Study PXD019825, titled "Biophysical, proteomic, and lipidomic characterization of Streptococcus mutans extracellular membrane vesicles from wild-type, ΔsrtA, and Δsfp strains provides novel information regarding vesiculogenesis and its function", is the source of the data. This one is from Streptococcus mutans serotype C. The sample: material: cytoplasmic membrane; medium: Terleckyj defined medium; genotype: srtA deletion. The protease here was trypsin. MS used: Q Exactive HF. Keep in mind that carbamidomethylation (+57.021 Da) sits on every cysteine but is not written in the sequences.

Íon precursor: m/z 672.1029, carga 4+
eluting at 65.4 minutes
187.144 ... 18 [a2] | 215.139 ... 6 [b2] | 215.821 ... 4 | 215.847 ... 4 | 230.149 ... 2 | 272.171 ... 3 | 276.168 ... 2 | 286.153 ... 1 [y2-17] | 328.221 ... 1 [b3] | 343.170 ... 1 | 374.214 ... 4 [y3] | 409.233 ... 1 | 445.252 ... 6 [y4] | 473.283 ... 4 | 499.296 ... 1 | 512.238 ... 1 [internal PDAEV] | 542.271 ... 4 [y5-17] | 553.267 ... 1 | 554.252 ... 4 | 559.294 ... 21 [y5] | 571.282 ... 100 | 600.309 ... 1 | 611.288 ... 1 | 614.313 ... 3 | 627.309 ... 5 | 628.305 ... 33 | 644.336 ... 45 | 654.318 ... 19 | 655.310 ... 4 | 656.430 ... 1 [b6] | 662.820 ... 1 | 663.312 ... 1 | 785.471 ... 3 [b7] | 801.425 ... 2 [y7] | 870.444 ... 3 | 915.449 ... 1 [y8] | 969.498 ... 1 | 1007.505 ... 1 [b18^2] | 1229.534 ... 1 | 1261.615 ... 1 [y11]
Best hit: TLITKVEPDAEVKQSMNEINAAQR (0.90)
PTMs: none | Monoisotopic mass: 2684.3803 Da | Error: +0.8 ppm | Backbone bonds with an ion: 11 of 23 | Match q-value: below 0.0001 | Source protein: SPFH domain-containing protein (IGS65_006640, A0AAX1K0Y4) | Residues: 161-184 | Protein's organism: Streptococcus mutans | Neutral mass: 2684.382 Da